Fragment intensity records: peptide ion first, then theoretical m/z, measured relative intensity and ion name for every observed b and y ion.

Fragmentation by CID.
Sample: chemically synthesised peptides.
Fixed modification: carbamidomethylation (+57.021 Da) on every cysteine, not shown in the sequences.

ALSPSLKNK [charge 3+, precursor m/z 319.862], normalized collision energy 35
<pre>
387.23;100 "y(7)^2"
185.13;51 "b(2)"
443.77;36 "y(8)^2"
343.71;9 "y(6)^2"
369.21;4 "b(4)"
406.24;4 "b(8)^2"
</pre>

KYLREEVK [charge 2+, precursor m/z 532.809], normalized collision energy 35
<pre>
819.44;100 "b(6)"
246.18;54 "y(2)"
918.50;41 "b(7)"
468.76;39 "y(7)^2"
459.76;37 "b(7)^2"
936.51;30 "y(7)"
773.45;27 "y(6)"
561.35;10 "b(4)"
690.39;9 "b(5)"
375.22;4 "y(3)"
405.25;4 "b(3)"
504.27;4 "y(4)"
660.37;4 "y(5)"
410.22;3 "b(6)^2"
252.64;2 "y(4)^2"
292.17;1 "b(2)"
</pre>

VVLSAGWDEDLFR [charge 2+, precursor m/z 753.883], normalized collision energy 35
<pre>
1037.47;100 "y(8)"
654.81;98 "y(11)^2"
794.37;41 "y(6)"
1195.54;41 "y(10)"
980.45;39 "y(7)"
1108.51;32 "y(9)"
1308.62;20 "y(11)"
679.34;12 "y(5)"
713.40;11 "b(7)"
470.30;10 "b(5)"
550.30;8 "y(4)"
322.19;7 "y(2)"
527.32;6 "b(6)"
312.23;5 "b(3)"
399.26;5 "b(4)"
435.27;5 "y(3)"
704.35;5 "y(12)^2"
828.43;5 "b(8)"
554.76;4 "y(9)^2"
598.27;4 "y(10)^2"
1072.49;4 "b(10)"
1185.58;4 "b(11)"
1332.65;4 "b(12)"
957.47;3 "b(9)"
</pre>

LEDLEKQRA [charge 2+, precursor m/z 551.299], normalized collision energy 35
<pre>
430.24;100 "y(7)^2"
502.31;50 "y(4)"
859.46;37 "y(7)"
631.35;35 "y(5)"
506.77;34 "b(8)^2"
358.16;33 "b(3)"
494.76;29 "y(8)^2"
374.21;26 "y(3)"
744.44;20 "y(6)"
372.72;17 "y(6)^2"
243.13;14 "b(2)"
600.29;8 "b(5)"
246.16;6 "y(2)"
471.24;6 "b(4)"
728.38;3 "b(6)"
856.44;3 "b(7)"
988.51;3 "y(8)"
251.66;2 "y(4)^2"
316.18;2 "y(5)^2"
</pre>

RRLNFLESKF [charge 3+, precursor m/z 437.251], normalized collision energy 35
<pre>
572.83;100 "b(9)^2"
465.27;59 "b(7)^2"
508.79;36 "b(8)^2"
166.09;9 "y(1)"
381.21;7 "y(3)"
400.75;4 "b(6)^2"
</pre>

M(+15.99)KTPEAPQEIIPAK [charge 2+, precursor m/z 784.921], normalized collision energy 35
<pre>
1192.66;100 "y(11)"
1254.64;34 "b(11)"
315.20;28 "y(3)"
1293.70;25 "y(12)"
377.19;23 "b(3)"
276.14;21 "b(2)"
895.52;17 "y(8)"
966.56;10 "y(9)"
674.32;7 "b(6)"
1141.56;6 "b(10)"
428.29;4 "y(4)"
603.28;4 "b(5)"
647.36;4 "y(12)^2"
541.37;3 "y(5)"
711.87;3 "b(13)^2"
1028.47;3 "b(9)"
571.28;2 "b(10)^2"
627.82;2 "b(11)^2"
670.41;2 "y(6)"
1095.60;2 "y(10)"
596.83;1 "y(11)^2"
676.35;1 "b(12)^2"
1422.73;1 "b(13)"
</pre>

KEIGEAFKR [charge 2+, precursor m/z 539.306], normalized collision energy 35
<pre>
820.47;100 "y(7)"
521.32;83 "y(4)"
707.38;65 "y(6)"
949.51;50 "y(8)"
475.26;48 "y(8)^2"
903.49;38 "b(8)"
175.12;30 "y(1)"
371.23;17 "b(3)"
410.74;17 "y(7)^2"
450.28;15 "y(3)"
557.29;12 "b(5)"
628.33;12 "b(6)"
258.14;11 "b(2)"
354.20;9 "y(6)^2"
775.40;9 "b(7)"
428.25;8 "b(4)"
650.36;8 "y(5)"
214.63;6 "b(4)^2"
303.21;6 "y(2)"
325.68;6 "y(5)^2"
388.20;6 "b(7)^2"
314.67;5 "b(6)^2"
452.25;5 "b(8)^2"
</pre>